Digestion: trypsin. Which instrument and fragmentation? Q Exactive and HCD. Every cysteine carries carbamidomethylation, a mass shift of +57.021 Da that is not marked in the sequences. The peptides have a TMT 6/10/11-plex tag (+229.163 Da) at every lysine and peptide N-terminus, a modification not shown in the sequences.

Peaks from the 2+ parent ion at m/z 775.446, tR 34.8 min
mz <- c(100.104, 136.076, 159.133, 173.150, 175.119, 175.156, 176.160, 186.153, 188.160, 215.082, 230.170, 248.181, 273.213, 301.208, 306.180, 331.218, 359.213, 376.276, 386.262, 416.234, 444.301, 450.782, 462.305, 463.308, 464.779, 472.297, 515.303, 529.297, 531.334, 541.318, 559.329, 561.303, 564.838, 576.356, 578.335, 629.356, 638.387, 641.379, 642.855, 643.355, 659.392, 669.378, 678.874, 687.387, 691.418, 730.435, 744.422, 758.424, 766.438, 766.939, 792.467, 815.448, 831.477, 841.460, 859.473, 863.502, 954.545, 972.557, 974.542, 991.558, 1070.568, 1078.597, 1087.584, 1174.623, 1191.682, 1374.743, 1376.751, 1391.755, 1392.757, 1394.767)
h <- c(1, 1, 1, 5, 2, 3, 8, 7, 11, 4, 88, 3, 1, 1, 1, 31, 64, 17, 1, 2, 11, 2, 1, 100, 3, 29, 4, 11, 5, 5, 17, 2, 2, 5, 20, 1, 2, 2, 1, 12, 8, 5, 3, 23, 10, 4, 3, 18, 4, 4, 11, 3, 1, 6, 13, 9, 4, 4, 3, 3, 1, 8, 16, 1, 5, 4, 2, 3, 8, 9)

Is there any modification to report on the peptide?
None.

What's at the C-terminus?
K = lysine.

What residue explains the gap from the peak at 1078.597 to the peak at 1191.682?
The gap comes to 113.085. The residue that fits is leucine or isoleucine (L/I), residue mass 113.084.

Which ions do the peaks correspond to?
y2+ at 463.308 | cleaved tag at 230.170 | b1+ at 359.213 | a1+ at 331.218 | b2+ at 472.297 | b4+ at 687.387 | y3+ at 578.335 | b5+ at 758.424 | b3+ at 559.329 | y1+ at 376.276 | b8+ at 1087.584 | b6+ at 859.473 | a2+ at 444.301 | y5+ at 792.467 | y4+ at 691.418 | y6+ at 863.502 | a4+ at 659.392 | y8+ at 1078.597 | b6-H2O+ at 841.460 | b4-H2O+ at 669.378 | b3-H2O+ at 541.318 | y9+ at 1191.682 | a3+ at 531.334 | a5+ at 730.435 | precursor-NH3++ at 766.939 | precursor-H2O++ at 766.438 | b7+ at 972.557 | b7-H2O+ at 954.545 | y7+ at 991.558 | y7-NH3+ at 974.542 | y3-NH3+ at 561.303 | a6+ at 831.477 | b9+ at 1174.623

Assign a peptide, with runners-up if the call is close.
ELSQATIDSK
Certainty: confident

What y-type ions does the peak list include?
y1, y2, y3, y4, y5, y6, y7, y8 and y9.

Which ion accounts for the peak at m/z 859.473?
The signal at m/z 859.473 corresponds to b6+, namely the first 6 residues (ELSQAT), charge 1+.

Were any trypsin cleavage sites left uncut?
None were missed.